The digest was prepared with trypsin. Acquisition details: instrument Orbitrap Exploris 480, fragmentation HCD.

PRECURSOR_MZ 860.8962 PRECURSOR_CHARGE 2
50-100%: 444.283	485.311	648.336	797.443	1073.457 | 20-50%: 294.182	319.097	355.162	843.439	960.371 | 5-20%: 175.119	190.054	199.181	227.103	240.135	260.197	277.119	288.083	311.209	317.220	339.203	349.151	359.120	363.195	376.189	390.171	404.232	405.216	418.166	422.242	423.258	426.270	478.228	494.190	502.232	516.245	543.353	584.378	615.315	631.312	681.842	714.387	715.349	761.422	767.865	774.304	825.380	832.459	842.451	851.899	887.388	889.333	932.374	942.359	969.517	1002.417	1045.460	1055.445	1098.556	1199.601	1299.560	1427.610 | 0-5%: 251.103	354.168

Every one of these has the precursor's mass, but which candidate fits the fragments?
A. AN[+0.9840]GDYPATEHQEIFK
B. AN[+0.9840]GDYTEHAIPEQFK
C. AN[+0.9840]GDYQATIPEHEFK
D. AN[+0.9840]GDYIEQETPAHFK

Option B: AN[+0.9840]GDYTEHAIPEQFK. In terms of matched b and y ions, the counts are 7 for A, 17 for B, 7 for C and 7 for D.

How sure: 99%
Identified fragments: 227.10 internal PE, 288.08 internal N[+0.9840]GD, 294.18 y2, 355.16 internal PEQ, 359.12 b4, 404.23 y3-H2O, 405.22 y3-NH3, 422.24 y3, 502.23 internal PEQF, 631.31 y5-NH3, 648.34 y5, 681.84 y11(2+), 761.42 y6, 767.87 y13(2+), 825.38 y14(2+), 832.46 y7, 851.90 parent-H2O(2+), 889.33 b8, 932.37 a9, 942.36 b9-H2O, 960.37 b9, 969.52 y8, 1045.46 a10, 1055.45 b10-H2O, 1073.46 b10, 1098.56 y9, 1199.60 y10, 1299.56 b12, 1427.61 b13